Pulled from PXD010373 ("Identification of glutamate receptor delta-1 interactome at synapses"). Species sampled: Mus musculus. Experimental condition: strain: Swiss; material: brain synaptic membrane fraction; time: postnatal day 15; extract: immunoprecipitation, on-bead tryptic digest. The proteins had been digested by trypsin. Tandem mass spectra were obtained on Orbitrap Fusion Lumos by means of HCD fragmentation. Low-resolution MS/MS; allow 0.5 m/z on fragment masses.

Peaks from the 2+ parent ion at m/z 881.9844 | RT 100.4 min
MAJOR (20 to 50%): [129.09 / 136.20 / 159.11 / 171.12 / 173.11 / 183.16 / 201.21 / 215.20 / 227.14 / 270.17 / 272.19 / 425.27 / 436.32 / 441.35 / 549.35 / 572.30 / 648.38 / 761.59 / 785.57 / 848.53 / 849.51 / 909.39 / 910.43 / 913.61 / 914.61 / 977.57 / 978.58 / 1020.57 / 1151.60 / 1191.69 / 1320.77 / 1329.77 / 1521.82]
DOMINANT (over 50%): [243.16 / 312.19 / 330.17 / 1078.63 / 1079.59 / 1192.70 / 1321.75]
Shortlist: {"LESIEITESLVLGFGR": 0.99}
PTMs: none
Molecular formula: C79H131N19O26
Precursor mass error: +1.7 ppm
Matched intensity: 42%
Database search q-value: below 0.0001
Source protein: Protein furry homolog (Fry, E9Q8I9)
Residues: 977-992
Protein's organism: Mus musculus
Precursor neutral mass: 1761.954 Da
Residues the ladder does not order: L1-E2, G13-R16
What each peak is:
215.20: a2+
243.16: b2+
312.19: b3-H2O+
330.17: b3+
425.27: b4-H2O+
436.32: y4+
549.35: y5+
572.30: b5+
648.38: y6+
761.59: y7+
848.53: y8+
977.57: y9+
1078.63: y10+
1191.69: y11+
1320.77: y12+